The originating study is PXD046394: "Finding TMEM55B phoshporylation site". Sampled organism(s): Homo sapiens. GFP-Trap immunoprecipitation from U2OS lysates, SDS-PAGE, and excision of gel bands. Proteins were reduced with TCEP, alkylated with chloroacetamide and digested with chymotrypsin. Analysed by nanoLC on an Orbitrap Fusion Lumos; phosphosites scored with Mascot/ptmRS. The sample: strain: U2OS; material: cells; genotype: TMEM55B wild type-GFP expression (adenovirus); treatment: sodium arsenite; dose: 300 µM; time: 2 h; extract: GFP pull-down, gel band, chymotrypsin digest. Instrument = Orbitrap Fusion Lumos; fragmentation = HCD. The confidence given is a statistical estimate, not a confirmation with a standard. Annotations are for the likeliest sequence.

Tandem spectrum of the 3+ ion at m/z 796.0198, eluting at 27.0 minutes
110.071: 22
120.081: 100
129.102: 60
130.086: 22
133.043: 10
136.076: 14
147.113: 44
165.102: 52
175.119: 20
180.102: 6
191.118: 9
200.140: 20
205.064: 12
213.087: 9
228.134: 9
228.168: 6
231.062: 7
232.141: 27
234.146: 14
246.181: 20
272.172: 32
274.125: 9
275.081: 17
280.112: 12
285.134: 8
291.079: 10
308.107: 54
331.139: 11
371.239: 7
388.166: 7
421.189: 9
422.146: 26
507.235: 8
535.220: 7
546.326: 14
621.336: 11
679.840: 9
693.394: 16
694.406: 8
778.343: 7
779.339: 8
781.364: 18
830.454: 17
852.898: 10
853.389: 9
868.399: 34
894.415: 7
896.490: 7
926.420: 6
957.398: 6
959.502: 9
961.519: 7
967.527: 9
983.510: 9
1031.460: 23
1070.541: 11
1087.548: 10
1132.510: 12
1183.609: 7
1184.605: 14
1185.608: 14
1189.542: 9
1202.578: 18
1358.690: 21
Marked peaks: y1 +K 147.11; y2 +V 246.18; y5 +SNV 546.33; y6 +F 693.39; y7 +H 830.45; y8 +E 959.50; y9 +Q 1087.55; y10 +D 1202.58; y12²⁺ +GV 679.84; y16²⁺ 852.90; y17²⁺ +M(+15.99) 926.42; b2 +FC(+57.02) 308.11; b3 +N 422.15; y1-H2O 129.10; y1-NH3 130.09; y9-NH3 1070.54; y17-CH4SO²⁺ 894.42; y19-NH3²⁺ 1031.46; a2 280.11; int NI-CO 200.14; int M(+15.99)G 205.06; int NI 228.13; int C(+57.02)N 275.08; int HF 285.13; int C(+57.02)NI 388.17; Imm-H 110.07; Imm-F 120.08; Imm-C(cam) 133.04
Plausible peptides: {"FC(+57.02)NIM(+15.99)GSSN(+0.98)GVDQEHFSNVVK": "95%"}
Modified residues: carbamidomethylation on C2, oxidation on M5 and deamidation on N9
Formula: C100H152N28O36S2
Monoisotopic mass: 2385.0365 Da
Mass error: +0.4 ppm
Explained intensity: 56%
Bond coverage: 13 of 20
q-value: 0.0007
From protein: Tropomodulin-3 (TMOD3, Q9NYL9)
Neutral mass: 2385.038 Da
Order taken from the database: F1-C2, G6-N9, G10-V11, S17-V19